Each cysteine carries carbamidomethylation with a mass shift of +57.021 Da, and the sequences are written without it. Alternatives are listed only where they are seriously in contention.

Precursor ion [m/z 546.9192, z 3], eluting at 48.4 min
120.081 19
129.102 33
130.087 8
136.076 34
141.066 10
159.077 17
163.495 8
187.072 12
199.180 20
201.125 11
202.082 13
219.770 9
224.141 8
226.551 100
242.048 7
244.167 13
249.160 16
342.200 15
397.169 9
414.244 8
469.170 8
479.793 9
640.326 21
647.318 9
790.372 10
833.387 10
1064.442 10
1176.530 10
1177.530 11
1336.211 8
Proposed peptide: GELYLDDGETFSHR
Confidence: 90%
Mods: none
Chemical formula: C71H103N19O26
Calculated mass: 1637.7322 Da
Precursor error: +2.2 ppm
Intensity explained: 26%
Backbone bonds with an ion: 4 of 13
Observed mass: 1637.736 Da
Order taken from the database: G1-E2, L3-Y4, L5-D7, G8-E9, T10-R14
Marked peaks: 647.318 y5, 833.387 y7, 1176.530 y10, 187.072 b2, 159.077 a2, 120.081 imm. F, 136.076 imm. Y, 1177.530 y10 M+1

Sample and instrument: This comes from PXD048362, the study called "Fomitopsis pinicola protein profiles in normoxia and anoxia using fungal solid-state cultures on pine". Sampled organism(s): Fomitopsis pinicola. Digestion was done with trypsin. The instrument used was Orbitrap Exploris 480.